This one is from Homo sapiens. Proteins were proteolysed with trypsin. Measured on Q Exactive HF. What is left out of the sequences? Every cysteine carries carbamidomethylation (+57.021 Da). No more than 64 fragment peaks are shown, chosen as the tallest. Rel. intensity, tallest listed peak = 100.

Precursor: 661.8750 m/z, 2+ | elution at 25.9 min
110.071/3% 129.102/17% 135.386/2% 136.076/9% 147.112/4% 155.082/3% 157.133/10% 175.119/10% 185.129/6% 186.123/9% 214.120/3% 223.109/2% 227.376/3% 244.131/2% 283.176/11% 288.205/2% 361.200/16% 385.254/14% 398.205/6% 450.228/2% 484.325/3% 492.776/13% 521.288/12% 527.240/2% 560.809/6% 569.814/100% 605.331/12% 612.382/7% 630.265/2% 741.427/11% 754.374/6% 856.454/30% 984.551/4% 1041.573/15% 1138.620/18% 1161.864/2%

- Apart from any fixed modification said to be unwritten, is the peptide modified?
  Nope.

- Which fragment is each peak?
  m/z 175.12: y(1) +R
m/z 288.21: y(2) +I
m/z 385.25: y(3) +P
m/z 484.33: y(4) +V
m/z 612.38: y(5) +Q
m/z 741.43: y(6) +E
m/z 856.45: y(7) +D
m/z 984.55: y(8) +K
m/z 492.78: y(8)^2+
m/z 1041.57: y(9) +G
m/z 521.29: y(9)^2+
m/z 1138.62: y(10) +P
m/z 569.81: y(10)^2+
m/z 605.33: y(11)^2+ +A
m/z 185.13: b(2) +LA
m/z 560.81: y(10)-H2O^2+
m/z 157.13: a(2)
m/z 155.08: PG internal
m/z 186.12: GK internal
m/z 244.13: KD internal
m/z 283.18: PGK internal
m/z 398.21: PGKD internal

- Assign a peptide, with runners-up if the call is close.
  1. LAPGKDEQVPIR - 99%

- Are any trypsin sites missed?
  The number of missed sites is 1: after K5.

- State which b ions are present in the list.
  b2.

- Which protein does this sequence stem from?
  Solute carrier family 52, riboflavin transporter, member 2 (SLC52A2, Q9HAB3), residues 71 to 82.

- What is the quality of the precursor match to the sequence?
  The theoretical value, m/z 661.8750, yields a relative error of 0.0 ppm.